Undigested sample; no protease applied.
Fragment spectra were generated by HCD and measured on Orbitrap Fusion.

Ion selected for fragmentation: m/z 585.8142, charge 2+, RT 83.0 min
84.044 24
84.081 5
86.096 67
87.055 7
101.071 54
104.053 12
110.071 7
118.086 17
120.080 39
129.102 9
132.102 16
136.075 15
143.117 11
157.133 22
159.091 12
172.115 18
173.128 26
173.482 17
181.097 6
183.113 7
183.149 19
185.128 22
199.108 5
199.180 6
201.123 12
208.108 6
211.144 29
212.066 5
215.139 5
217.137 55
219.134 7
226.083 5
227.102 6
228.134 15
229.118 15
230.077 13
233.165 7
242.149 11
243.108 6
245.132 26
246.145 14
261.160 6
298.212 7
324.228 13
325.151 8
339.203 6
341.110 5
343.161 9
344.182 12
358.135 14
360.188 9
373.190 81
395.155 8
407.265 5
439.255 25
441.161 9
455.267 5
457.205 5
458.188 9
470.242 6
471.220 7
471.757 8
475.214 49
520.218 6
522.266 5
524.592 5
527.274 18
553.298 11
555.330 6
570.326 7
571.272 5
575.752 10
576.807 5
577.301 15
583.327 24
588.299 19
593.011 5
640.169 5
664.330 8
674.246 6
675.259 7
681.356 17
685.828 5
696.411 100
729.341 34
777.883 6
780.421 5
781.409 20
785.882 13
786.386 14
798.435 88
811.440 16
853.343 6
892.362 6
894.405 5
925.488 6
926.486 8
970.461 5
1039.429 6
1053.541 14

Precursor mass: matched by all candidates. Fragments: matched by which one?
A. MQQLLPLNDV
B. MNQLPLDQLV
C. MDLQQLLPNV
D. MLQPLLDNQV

Which one? D, MLQPLLDNQV.

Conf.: very strong, 99%
Peak annotations: 118.086 y1, 246.145 y2, 360.188 y3, 475.214 y4, 588.299 y5, 798.435 y7, 926.486 y8, 245.132 b2, 373.190 b3, 470.242 b4, 583.327 b5, 696.411 b6, 811.440 b7, 925.488 b8, 1053.541 b9, 228.134 y2-H2O, 229.118 y2-NH3, 343.161 y3-NH3, 457.205 y4-H2O, 458.188 y4-NH3, 571.272 y5-NH3, 780.421 y7-H2O, 781.409 y7-NH3, 217.137 a2, 555.330 a5, 576.807 precursor-H2O^2+, 577.301 precursor-NH3^2+, 183.149 internal PL-CO, 211.144 internal PL, 230.077 internal DN, 242.149 internal LQ, 243.108 internal NQ, 324.228 internal PLL, 339.203 internal LQP, 358.135 internal DNQ, 439.255 internal PLLD, 471.220 internal LDNQ, 553.298 internal PLLDN, 681.356 internal PLLDNQ, 84.044 Imm-Q-NH3, 86.096 Imm-L/I, 87.055 Imm-N, 101.071 Imm-Q, 104.053 Imm-M